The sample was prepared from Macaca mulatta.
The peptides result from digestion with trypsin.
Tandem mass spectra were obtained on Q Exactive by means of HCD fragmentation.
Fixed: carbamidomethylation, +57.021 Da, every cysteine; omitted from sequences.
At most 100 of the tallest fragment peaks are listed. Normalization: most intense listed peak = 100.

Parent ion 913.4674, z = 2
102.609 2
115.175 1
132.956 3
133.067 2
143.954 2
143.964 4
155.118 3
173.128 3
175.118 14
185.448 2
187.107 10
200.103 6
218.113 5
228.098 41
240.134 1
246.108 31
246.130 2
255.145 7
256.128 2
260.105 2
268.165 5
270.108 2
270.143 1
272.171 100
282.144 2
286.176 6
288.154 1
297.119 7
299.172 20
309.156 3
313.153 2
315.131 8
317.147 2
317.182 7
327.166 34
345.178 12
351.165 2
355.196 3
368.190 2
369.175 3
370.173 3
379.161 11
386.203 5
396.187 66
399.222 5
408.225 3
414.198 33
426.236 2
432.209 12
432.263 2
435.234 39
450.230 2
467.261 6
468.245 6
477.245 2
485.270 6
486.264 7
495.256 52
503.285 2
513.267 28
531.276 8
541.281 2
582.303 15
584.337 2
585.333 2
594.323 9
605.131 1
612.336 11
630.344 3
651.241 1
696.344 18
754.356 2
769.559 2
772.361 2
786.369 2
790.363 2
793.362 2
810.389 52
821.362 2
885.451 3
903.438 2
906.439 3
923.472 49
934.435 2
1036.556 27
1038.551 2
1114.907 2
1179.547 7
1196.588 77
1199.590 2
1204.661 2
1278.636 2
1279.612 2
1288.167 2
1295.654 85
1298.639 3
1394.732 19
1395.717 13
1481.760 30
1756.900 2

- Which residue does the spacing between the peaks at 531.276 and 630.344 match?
  Between the peaks lies a gap of 99.068, matching valine (V), for which the residue mass is 99.068.

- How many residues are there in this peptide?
  Residue count: 16.

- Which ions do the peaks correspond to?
  y1 +R at 175.12, y2 +P at 272.17, y3 +Y at 435.23, y4 +F at 582.30, y5 +N at 696.34, y6 +N at 810.39, y7 +L at 923.47, y8 +L at 1036.56, y9 +C at 1196.59, y10 +V at 1295.65, y11 +V at 1394.73, y12 +S at 1481.76, b3 +SGT at 246.11, b4 +V at 345.18, b5 +S at 432.21, b6 +V at 531.28, b7 +V at 630.34, y2-NH3 at 255.15, y6-NH3 at 793.36, y7-NH3 at 906.44, y10-NH3 at 1278.64, b3-H2O at 228.10, b4-H2O at 327.17, b5-H2O at 414.20, b6-H2O at 513.27, b7-H2O at 612.34, b8-H2O at 772.36, b9-H2O at 885.45, a3 at 218.11, a4 at 317.18, a6 at 503.29, VS internal at 187.11, VC internal at 260.11, VSV-H2O internal at 268.17, TVS-H2O internal at 270.14, VSV internal at 286.18, TVS internal at 288.15

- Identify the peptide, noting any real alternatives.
  SGTVSVVCLLNNFYPR 0.99

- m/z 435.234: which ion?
  m/z 435.234 = y3; the last 3 residues (YPR), charge 1+.

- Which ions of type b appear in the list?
  b3, b4, b5, b6 and b7.

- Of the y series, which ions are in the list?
  y1, y2, y3, y4, y5, y6, y7, y8, y9, y10, y11 and y12.

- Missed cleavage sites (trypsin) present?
  Zero.